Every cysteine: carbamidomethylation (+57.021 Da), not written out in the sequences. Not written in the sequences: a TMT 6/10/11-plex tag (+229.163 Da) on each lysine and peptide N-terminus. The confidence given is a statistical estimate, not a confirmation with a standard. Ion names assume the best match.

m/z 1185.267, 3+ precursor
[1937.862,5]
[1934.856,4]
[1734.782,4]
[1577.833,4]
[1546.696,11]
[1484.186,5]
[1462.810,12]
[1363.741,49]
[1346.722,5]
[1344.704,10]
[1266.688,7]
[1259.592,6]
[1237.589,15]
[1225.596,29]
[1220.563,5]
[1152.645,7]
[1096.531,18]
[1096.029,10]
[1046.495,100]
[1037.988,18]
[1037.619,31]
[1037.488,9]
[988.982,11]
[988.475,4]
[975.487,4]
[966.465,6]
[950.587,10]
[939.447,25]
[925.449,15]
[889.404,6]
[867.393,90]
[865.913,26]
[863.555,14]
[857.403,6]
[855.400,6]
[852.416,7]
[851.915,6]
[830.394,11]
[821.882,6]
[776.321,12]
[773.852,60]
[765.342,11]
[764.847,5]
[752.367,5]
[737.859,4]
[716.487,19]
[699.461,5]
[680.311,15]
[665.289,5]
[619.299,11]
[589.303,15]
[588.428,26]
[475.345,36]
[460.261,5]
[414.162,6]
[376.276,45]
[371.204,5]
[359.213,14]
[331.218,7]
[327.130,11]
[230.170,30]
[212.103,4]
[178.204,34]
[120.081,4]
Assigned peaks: 376.276 -> y1+; 475.345 -> y2+; 588.428 -> y3+; 716.487 -> y4+; 863.555 -> y5+; 950.587 -> y6+; 1037.619 -> y7+; 1152.645 -> y8+; 1266.688 -> y9+; 1363.741 -> y10+; 1462.810 -> y11+; 1577.833 -> y12+; 359.213 -> b1+; 460.261 -> b2+; 589.303 -> b3+; 752.367 -> b4+; 867.393 -> b5+; 966.465 -> b6+; 1237.589 -> b8+; 619.299 -> b8++; 1546.696 -> b11+; 773.852 -> b11++; 830.394 -> b12++; 865.913 -> b13++; 939.447 -> b14++; 988.982 -> b15++; 1046.495 -> b16++; 1096.029 -> b17++; 699.461 -> y4-NH3+; 1346.722 -> y10-NH3+; 1220.563 -> b8-NH3+; 764.847 -> b11-H2O++; 765.342 -> b11-NH3++; 821.882 -> b12-NH3++; 857.403 -> b13-NH3++; 1037.488 -> b16-H2O++; 1037.988 -> b16-NH3++; 331.218 -> a1+; 212.103 -> int. PN; 327.130 -> int. PND; 371.204 -> int. DVR; 414.162 -> int. PNDS; 120.081 -> immonium F; 230.170 -> intact tag; 1096.531 -> b17++ iso1
Leading candidate: ETEYDVRDHGDLAFVDVPNDSSFQIVK
How sure: confident
Elemental formula: C152[13C]8H243N37[15N]2O52
Intensity explained: 82%
Backbone bonds with an ion: 23 of 26
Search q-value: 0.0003
Source protein: Arginase-1 (Arg1, Q61176)
Residues: 42-68
Species: Mus musculus
Precursor neutral mass: 3552.779 Da

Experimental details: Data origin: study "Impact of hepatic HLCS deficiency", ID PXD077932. Organism of origin: Mus musculus. Recorded for this sample: run type: fraction series; material: liver; genotype: Hlcs floxed; time: 24 h fasted; tmt mix: eGFP-injected control and iCre-injected Hlcs liver knockout; fraction: 16. Protease used: trypsin. Measured on Orbitrap Fusion Lumos (HCD).